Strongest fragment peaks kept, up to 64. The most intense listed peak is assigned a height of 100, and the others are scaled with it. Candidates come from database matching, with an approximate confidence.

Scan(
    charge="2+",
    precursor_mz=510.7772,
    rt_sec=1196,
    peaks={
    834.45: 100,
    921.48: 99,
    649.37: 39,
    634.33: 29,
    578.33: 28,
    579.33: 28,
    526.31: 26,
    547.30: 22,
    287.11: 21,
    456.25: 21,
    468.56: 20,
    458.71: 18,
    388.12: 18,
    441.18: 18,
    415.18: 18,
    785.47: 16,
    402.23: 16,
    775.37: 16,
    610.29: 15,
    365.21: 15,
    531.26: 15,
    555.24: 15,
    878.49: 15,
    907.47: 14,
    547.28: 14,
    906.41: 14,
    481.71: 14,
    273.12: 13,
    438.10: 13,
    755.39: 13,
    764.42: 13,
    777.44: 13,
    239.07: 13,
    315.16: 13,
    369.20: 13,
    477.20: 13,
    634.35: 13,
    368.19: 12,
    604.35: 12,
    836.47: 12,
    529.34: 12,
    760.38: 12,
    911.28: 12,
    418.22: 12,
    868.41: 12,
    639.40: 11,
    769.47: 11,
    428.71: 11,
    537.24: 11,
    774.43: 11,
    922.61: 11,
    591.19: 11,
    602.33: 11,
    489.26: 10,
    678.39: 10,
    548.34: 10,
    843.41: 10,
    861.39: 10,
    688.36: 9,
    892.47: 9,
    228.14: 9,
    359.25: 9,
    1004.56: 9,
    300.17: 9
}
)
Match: VSGGAAGVGAFK (0.99)
Share of listed intensity explained: 26% | Bonds covered: 5 of 11 | Organism: Brucella abortus | Measured neutral mass: 1019.540 Da | Order taken from the database: G4-A5, G7-K12
Peak annotations:
273.12  internal SGGA
578.33  y6
649.37  y7
777.44  y9
834.45  y10
921.48  y11

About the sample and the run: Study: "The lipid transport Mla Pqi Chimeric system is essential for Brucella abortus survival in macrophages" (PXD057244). The sample derives from Brucella abortus. Recorded for this sample: material: cell lysate; extract: Strep-tag affinity pull-down of MpcA (MagStrep XT beads). Protease used: trypsin. The mass spectrometer used for acquisition was timsTOF Pro.